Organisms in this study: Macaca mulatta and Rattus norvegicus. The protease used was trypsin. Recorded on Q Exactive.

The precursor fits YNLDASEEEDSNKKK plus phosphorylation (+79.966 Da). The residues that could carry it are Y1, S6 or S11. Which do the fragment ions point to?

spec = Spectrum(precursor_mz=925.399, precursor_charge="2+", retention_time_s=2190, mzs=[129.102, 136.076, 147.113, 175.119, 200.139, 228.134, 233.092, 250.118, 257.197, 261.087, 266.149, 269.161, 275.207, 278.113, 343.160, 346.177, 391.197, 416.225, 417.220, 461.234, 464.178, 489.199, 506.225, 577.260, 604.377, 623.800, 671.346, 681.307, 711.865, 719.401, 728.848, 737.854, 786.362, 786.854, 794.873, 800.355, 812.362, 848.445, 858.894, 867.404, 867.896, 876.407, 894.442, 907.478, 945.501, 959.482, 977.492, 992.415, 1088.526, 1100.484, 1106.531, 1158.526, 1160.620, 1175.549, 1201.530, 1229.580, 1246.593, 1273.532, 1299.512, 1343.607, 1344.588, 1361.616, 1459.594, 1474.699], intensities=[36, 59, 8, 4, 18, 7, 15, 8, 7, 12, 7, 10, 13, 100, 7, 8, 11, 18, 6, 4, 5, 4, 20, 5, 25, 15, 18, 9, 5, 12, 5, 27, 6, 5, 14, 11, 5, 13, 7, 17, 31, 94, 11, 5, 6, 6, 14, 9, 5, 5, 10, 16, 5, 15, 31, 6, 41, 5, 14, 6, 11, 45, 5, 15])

A fit to b2 at 278.113, b3 at 391.197 and b4 at 506.225 is obtained with S6 and not with Y1. It is S6, and not S11, that fits y5 at 604.377, y7 at 848.445 and y8 at 977.492. Result: site S6, YNLDAS(+79.97)EEEDSNKKK.

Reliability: 99%
Fragment ions: 129.102: y1-H2O | 136.076: imm(Y) | 147.113: y1 | 200.139: internal NL-CO | 228.134: internal NL | 250.118: a2 | 257.197: y2-H2O | 261.087: b2-NH3 | 275.207: y2 | 278.113: b2 | 343.160: internal NLD | 391.197: b3 | 489.199: b4-NH3 | 506.225: b4 | 577.260: b5 | 604.377: y5 | 623.800: y11-H3PO4 2+ | 681.307: y12-H3PO4 2+ | 719.401: y6 | 737.854: y13-H3PO4 2+ | 794.873: y14-H3PO4 2+ | 848.445: y7 | 876.407: p-H3PO4 2+ | 959.482: y8-H2O | 977.492: y8 | 1088.526: y9-H2O | 1106.531: y9 | 1175.549: y10-H3PO4 | 1246.593: y11-H3PO4 | 1273.532: y10 | 1361.616: y12-H3PO4 | 1459.594: y12 | 1474.699: y13-H3PO4